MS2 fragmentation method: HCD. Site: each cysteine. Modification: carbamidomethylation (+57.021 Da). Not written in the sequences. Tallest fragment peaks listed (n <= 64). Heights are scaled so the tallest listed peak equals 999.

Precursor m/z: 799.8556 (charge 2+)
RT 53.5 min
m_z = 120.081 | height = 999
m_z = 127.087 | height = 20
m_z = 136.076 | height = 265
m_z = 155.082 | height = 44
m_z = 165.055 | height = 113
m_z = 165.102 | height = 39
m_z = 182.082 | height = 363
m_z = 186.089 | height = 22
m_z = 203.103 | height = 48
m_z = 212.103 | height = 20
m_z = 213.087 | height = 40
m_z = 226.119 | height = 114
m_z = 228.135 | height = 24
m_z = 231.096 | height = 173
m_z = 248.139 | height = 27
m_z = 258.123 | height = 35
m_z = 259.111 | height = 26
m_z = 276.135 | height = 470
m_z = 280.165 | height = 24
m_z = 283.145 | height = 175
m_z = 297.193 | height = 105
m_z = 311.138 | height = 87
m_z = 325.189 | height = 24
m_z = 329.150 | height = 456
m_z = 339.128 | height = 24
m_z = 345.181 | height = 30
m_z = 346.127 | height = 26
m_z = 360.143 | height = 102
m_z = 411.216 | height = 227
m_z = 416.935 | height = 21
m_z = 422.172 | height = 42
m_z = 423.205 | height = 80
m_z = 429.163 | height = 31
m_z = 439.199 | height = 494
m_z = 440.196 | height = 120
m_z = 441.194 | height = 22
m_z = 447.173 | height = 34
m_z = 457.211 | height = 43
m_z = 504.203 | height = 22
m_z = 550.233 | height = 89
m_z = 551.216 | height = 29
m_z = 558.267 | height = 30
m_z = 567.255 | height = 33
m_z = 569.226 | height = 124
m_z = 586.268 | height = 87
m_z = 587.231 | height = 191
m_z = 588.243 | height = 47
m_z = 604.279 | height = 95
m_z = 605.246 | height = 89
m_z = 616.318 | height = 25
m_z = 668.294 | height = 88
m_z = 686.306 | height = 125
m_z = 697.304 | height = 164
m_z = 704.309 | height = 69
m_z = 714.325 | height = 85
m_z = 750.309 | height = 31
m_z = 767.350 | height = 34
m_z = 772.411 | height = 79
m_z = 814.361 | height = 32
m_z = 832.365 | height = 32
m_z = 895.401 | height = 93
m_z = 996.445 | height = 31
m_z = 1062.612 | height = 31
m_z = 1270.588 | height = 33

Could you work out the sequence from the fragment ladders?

The neutral mass of the precursor (m/z 799.8556, 2+) is 1597.697 Da.

Reading from the C-terminal end, the y series starts at water plus a proton (19.018):
y1 182.082: +163.064 = Y
y2 329.150: +147.068 = F
y3 457.211: +128.061 = Q
y4 604.279: +147.068 = F
y5 767.350: +163.071 = Y
y6 895.401: +128.051 = Q
Last y ion to whole peptide (MH+): 703.30 = a gap (residues unknown)

Here is the b series, read from the N-terminus and starting from a proton (1.007):
b2 231.096: +230.089 = a gap, perhaps E + T
b3 360.143: +129.047 = E
b4 447.173: +87.030 = S
b6 605.246: +158.073 = a gap, perhaps A + S, or G + T
b7 704.309: +99.063 = V
b8 832.365: +128.056 = Q

Together the steps give [230.089 Da]ES[158.073 Da]VQYFQFY, with each open stretch written as its mass.

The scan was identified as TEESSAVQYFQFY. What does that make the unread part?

The gap of 230.089 is TE, calculated 230.090.
The gap of 158.073 is SA, calculated 158.069.
The peptide's calculated mass is 1597.694 Da.

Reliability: 99%
Peak identities:
120.081	immonium F
136.076	immonium Y
182.082	y1+
203.103	a2+
213.087	b2-H2O+
228.135	internal-VQ
231.096	b2+
248.139	internal-FQ-CO
276.135	internal-FQ
311.138	y2-H2O+
329.150	y2+
346.127	internal-EES
360.143	b3+
423.205	internal-FQF
429.163	b4-H2O+
439.199	y3-H2O+
447.173	b4+
457.211	y3+
567.255	internal-QYFQ
586.268	y4-H2O+
587.231	b6-H2O+
604.279	y4+
605.246	b6+
686.306	b7-H2O+
704.309	b7+
750.309	y5-NH3+
767.350	y5+
814.361	b8-H2O+
832.365	b8+
895.401	y6+